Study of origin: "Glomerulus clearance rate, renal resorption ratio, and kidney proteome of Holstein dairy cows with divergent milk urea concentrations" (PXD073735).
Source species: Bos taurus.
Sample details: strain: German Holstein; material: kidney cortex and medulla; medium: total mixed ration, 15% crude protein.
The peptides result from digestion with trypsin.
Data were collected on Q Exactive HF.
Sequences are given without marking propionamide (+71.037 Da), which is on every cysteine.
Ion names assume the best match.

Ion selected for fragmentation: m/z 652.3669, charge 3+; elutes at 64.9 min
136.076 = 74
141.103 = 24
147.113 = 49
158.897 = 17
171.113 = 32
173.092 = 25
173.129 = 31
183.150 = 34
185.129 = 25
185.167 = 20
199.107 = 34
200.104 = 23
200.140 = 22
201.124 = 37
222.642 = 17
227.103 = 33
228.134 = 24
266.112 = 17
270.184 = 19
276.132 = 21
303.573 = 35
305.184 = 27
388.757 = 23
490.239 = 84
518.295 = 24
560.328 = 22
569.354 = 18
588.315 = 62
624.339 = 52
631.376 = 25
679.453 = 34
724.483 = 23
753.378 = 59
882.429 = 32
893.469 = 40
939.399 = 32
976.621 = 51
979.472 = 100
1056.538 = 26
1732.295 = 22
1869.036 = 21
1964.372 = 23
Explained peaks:
  147.11 y1
  305.18 y3
  624.34 y6
  753.38 y7
  882.43 y8
  979.47 y9
  490.24 y9^2
  171.11 b2
  270.18 b3
  679.45 b7
  388.76 b8^2
  976.62 b10
  200.14 y2-H2O
  201.12 y2-NH3
  199.11 internal-PE-CO
  227.10 internal-PE
  228.13 internal-GVA
  136.08 imm(Y)
Likeliest peptide: IGVAKPLPLSPEEGYVSAK
Confidence in the match: confident
Modified residues: none | Elemental formula: C90H147N21O27 | Species: Bos taurus